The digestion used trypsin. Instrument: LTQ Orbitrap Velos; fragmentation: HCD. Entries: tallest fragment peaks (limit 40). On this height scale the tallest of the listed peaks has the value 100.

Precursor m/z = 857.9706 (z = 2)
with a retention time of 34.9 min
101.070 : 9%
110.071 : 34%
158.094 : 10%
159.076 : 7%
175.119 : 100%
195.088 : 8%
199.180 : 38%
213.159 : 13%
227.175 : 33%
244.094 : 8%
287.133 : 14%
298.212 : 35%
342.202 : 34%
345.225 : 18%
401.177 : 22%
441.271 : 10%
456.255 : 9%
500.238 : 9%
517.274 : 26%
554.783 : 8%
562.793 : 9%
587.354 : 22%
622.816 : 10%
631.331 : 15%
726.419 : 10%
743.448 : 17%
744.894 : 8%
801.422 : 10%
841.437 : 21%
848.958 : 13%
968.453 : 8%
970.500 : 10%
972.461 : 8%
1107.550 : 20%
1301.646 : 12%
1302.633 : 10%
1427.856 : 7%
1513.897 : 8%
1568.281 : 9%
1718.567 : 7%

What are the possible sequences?
IIAVGHHEDRLEVAR
Probability correct: 99%
Other candidates: nothing close

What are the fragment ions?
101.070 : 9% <unassigned>
110.071 : 34% <Imm-H>
158.094 : 10% <y(1)-NH3>
159.076 : 7% <unassigned>
175.119 : 100% <y(1)>
195.088 : 8% <int(GH)>
199.180 : 38% <a(2)>
213.159 : 13% <unassigned>
227.175 : 33% <b(2)>
244.094 : 8% <unassigned>
287.133 : 14% <unassigned>
298.212 : 35% <b(3)>
342.202 : 34% <int(LEV)>
345.225 : 18% <y(3)>
401.177 : 22% <int(EDR)>
441.271 : 10% <unassigned>
456.255 : 9% <y(4)-H2O>
500.238 : 9% <unassigned>
517.274 : 26% <unassigned>
554.783 : 8% <unassigned>
562.793 : 9% <y(9) 2+>
587.354 : 22% <y(5)>
622.816 : 10% <y(10)-NH3 2+>
631.331 : 15% <y(10) 2+>
726.419 : 10% <y(6)-NH3>
743.448 : 17% <y(6)>
744.894 : 8% <y(13) 2+>
801.422 : 10% <y(14) 2+>
841.437 : 21% <y(7)-NH3>
848.958 : 13% <precursor-H2O 2+>
968.453 : 8% <unassigned>
970.500 : 10% <y(8)-NH3>
972.461 : 8% <unassigned>
1107.550 : 20% <y(9)-NH3>
1301.646 : 12% <y(11)-NH3>
1302.633 : 10% <unassigned>
1427.856 : 7% <unassigned>
1513.897 : 8% <unassigned>
1568.281 : 9% <unassigned>
1718.567 : 7% <unassigned>

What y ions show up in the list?
y1, y3, y5, y6, y9, y10, y13 and y14.

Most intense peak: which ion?
m/z: 175.119 | Ion: y(1) | Description: the last residue (R), charge 1+